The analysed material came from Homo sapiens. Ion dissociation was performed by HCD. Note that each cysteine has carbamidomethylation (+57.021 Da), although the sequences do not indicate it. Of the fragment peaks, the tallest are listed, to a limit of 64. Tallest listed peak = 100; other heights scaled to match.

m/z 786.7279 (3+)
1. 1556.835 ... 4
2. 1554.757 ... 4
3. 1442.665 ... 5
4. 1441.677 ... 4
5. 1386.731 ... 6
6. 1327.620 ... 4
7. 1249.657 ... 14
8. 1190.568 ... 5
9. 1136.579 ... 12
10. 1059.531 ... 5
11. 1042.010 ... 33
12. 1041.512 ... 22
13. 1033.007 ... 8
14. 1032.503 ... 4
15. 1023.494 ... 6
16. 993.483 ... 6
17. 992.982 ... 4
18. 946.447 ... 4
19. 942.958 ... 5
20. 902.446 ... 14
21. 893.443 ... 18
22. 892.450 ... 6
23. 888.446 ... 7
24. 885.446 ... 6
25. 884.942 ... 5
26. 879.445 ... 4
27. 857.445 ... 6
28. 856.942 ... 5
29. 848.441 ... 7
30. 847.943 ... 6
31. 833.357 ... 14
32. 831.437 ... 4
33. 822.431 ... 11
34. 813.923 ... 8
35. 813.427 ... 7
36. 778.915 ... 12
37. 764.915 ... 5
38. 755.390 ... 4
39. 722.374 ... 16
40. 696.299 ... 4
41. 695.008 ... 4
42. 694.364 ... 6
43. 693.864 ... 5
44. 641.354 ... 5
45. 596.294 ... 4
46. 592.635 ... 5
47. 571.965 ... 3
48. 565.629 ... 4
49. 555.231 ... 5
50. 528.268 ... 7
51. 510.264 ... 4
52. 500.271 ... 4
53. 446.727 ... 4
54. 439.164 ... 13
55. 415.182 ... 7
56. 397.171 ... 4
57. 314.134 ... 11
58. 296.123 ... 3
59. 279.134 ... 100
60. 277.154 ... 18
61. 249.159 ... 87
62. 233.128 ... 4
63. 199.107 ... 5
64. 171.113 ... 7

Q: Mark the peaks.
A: 279.134 = y2 +PY, 439.164 = y3 +C, 696.299 = y6 +GLS, 833.357 = y7 +H, 946.447 = y8 +I, 1059.531 = y9 +L, 1190.568 = y10 +M, 1327.620 = y11 +H, 1441.677 = y12 +N, 1554.757 = y13 +L, 884.942 = y15++ +TL, 992.982 = y17++ +TD, 1041.512 = y18++ +P, 277.154 = b2 +YL, 1032.503 = y18-H2O++, 1033.007 = y18-NH3++, 249.159 = a2, 171.113 = int. GL, 199.107 = int. PT, 296.123 = int. PTD-H2O, 314.134 = int. PTD, 415.182 = int. PTDT, 528.268 = int. PTDTL, 641.354 = int. PTDTLL, 885.446 = y15++ isotope, 993.483 = y17++ isotope, 1042.010 = y18++ isotope

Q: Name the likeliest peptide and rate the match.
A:
1. YLPTDTLLNHMLIHGLSCPY	0.99

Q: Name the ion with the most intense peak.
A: At m/z 279.134 the ion is y2, which denotes the last 2 residues (PY), charge 1+.

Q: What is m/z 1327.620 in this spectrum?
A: The ion y11 accounts for m/z 1327.620: the last 11 residues (HMLIHGLSCPY), charge 1+.

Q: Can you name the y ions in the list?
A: y2, y3, y6, y7, y8, y9, y10, y11, y12, y13, y15, y17 and y18.